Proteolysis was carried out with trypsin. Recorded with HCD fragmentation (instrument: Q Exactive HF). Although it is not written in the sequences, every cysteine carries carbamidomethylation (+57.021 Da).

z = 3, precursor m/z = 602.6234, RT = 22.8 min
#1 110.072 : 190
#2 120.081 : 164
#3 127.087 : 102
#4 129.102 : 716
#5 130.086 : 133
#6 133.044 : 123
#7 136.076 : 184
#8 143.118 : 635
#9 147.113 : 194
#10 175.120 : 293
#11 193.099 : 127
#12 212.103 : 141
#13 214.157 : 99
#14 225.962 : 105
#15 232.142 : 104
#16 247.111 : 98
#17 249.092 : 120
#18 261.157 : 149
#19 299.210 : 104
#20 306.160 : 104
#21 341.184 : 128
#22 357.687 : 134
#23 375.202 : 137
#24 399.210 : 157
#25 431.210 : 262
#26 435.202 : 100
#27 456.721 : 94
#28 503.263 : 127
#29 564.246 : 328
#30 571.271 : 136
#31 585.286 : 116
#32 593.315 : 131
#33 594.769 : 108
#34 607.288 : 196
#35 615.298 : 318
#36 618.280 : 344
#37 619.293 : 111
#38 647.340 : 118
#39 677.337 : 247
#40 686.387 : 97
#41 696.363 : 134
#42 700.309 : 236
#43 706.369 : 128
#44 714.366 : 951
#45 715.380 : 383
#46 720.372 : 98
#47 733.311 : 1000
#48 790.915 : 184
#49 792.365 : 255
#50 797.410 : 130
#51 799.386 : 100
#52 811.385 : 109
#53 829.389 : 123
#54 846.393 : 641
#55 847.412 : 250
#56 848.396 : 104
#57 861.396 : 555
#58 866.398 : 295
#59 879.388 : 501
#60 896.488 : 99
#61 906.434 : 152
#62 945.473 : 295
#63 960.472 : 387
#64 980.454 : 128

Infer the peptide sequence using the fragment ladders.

With a charge of 3+, the precursor at m/z 602.6234 amounts to 1804.848 Da as a neutral molecule.

Beginning at water plus a proton (19.018), read the y ions from the C-terminus:
y1 147.113: +128.095 = K
y2 261.157: +114.044 = N
y3 375.202: +114.045 = N
y4 503.263: +128.061 = Q
y5 618.280: +115.017 = D
y6 733.311: +115.031 = D
y7 846.393: +113.082 = L/I
y8 945.473: +99.080 = V
From the final y ion to the full peptide (MH+): 860.38 = a gap, not read here

b ladder, read from the N-terminal end, beginning with a proton (1.007):
b? 615.298: +614.291 = a gap, not read here
b? 714.366: +99.068 = V
b? 861.396: +147.030 = M(+15.99)
b? 960.472: +99.076 = V

From these steps alone: (614.291 Da)VM(ox)VLDDQNNK. L stands for leucine or isoleucine, which have the same mass.

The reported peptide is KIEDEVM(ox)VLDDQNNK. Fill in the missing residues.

Gap 614.291 -> KIEDE (614.291)
Calculated mass 1804.851 Da; observed 1804.848 Da.

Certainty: 99%
Ions assigned:
147.11  y1
261.16  y2
375.20  y3
503.26  y4
618.28  y5
733.31  y6
846.39  y7
945.47  y8
615.30  b5
714.37  b6
357.69  b6^2+
861.40  b7
431.21  b7^2+
960.47  b8
129.10  y1-18
130.09  y1-17
696.36  b6-18
797.41  b7-64